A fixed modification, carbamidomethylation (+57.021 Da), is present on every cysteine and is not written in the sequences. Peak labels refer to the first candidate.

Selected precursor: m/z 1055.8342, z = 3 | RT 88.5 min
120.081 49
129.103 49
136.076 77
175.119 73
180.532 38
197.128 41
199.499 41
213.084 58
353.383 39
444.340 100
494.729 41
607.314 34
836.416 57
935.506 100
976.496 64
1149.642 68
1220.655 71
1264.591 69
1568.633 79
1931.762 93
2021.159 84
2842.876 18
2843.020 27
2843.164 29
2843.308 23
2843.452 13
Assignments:
175.119  y1
607.314  y5
836.416  y7
935.506  y8
1149.642  y10
1220.655  y11
976.496  b9
1264.591  b12
120.081  immonium F
136.076  immonium Y
Assignment: [Gln->pyro-Glu]-QPLLEFHGACAGCGETAYATLVTQLFGDR
ID confidence: 0.90
Formula: C139H209N37O44S2 | Calculated monoisotopic mass: 3164.4696 Da | Precursor error: +3.5 ppm | Bonds covered: 8 of 28

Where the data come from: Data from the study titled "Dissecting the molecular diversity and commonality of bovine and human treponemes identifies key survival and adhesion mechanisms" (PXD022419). Enzyme: trypsin. Mass spectrometer used: Q Exactive.